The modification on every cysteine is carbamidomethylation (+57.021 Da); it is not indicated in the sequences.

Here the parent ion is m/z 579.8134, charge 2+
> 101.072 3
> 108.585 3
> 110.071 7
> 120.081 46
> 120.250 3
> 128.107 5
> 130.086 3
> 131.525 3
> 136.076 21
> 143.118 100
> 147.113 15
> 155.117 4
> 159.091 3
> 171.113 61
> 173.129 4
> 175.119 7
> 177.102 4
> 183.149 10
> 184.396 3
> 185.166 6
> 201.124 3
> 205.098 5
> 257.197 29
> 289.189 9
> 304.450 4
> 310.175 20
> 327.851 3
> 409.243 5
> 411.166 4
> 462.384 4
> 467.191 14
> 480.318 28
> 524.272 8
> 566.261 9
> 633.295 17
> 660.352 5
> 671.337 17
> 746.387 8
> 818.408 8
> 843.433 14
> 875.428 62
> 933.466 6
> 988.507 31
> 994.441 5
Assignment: AVLGFFDVYK
Reliability: near certain, 99%
Modified residues: none
Formula: C58H83N11O14
Calculated monoisotopic mass: 1157.6121 Da
Error: +0.1 ppm
Explained intensity: 67%
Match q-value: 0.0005
Stretches of unproven order: A1-V2
Assigned peaks:
> 101.072 3 (unassigned)
> 108.585 3 (unassigned)
> 110.071 7 (unassigned)
> 120.081 46 (immonium F)
> 120.250 3 (unassigned)
> 128.107 5 (unassigned)
> 130.086 3 (y1-NH3)
> 131.525 3 (unassigned)
> 136.076 21 (immonium Y)
> 143.118 100 (a2)
> 147.113 15 (y1)
> 155.117 4 (unassigned)
> 159.091 3 (unassigned)
> 171.113 61 (b2)
> 173.129 4 (unassigned)
> 175.119 7 (unassigned)
> 177.102 4 (int GF-CO)
> 183.149 10 (unassigned)
> 184.396 3 (unassigned)
> 185.166 6 (unassigned)
> 201.124 3 (unassigned)
> 205.098 5 (int GF)
> 257.197 29 (unassigned)
> 289.189 9 (unassigned)
> 304.450 4 (unassigned)
> 310.175 20 (y2)
> 327.851 3 (unassigned)
> 409.243 5 (y3)
> 411.166 4 (unassigned)
> 462.384 4 (unassigned)
> 467.191 14 (int GFFD)
> 480.318 28 (unassigned)
> 524.272 8 (y4)
> 566.261 9 (unassigned)
> 633.295 17 (unassigned)
> 660.352 5 (unassigned)
> 671.337 17 (y5)
> 746.387 8 (unassigned)
> 818.408 8 (y6)
> 843.433 14 (unassigned)
> 875.428 62 (y7)
> 933.466 6 (unassigned)
> 988.507 31 (y8)
> 994.441 5 (unassigned)

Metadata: Organism(s): Drosophila melanogaster. Recorded for this sample: strain: w1118; material: sperm from seminal vesicles; time: 7 days old; medium: cornmeal medium. The digest was prepared with trypsin. Spectra were acquired on Q Exactive.